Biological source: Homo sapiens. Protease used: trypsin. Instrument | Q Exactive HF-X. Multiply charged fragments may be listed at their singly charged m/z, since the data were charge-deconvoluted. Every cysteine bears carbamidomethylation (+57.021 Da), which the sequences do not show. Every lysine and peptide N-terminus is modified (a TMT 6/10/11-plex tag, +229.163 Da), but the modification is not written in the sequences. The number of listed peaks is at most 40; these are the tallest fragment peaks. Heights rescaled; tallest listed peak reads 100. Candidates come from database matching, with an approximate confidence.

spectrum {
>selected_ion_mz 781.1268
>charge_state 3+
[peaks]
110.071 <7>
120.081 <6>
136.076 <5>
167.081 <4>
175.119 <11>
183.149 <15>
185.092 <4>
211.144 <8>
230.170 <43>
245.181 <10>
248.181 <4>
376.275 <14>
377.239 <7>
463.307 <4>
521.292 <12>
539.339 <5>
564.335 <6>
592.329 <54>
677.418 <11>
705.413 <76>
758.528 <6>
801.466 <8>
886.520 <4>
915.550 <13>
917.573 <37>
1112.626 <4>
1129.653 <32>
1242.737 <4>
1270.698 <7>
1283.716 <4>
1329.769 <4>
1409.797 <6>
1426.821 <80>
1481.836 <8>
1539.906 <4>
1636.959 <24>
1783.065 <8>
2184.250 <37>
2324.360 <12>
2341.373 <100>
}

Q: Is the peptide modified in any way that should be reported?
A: No.

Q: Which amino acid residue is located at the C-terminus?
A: Residue: arginine (R).

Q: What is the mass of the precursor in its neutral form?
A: 2340.359 Da, i.e. (m/z − 1.00728) × 3.

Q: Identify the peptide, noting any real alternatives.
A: FGSAIPIPSLPDKQVTGR
Confidence in the match: 0.99

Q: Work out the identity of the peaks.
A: 2341.373 [parent], 1426.821 [y11], 705.413 [b5], 592.329 [b4], 230.170 [intact tag], 917.573 [y6], 1129.653 [y8], 1636.959 [y13], 183.149 [internal IP-CO], 915.550 [b7], 521.292 [b3], 677.418 [a5], 175.119 [y1], 211.144 [internal IP], 377.239 [b1], 564.335 [a4], 120.081 [imm. F], 1409.797 [y11-NH3], 1539.906 [y12], 1242.737 [y9], 185.092 [internal PS], 1329.769 [y10], 167.081 [internal PS-H2O], 1112.626 [y8-NH3]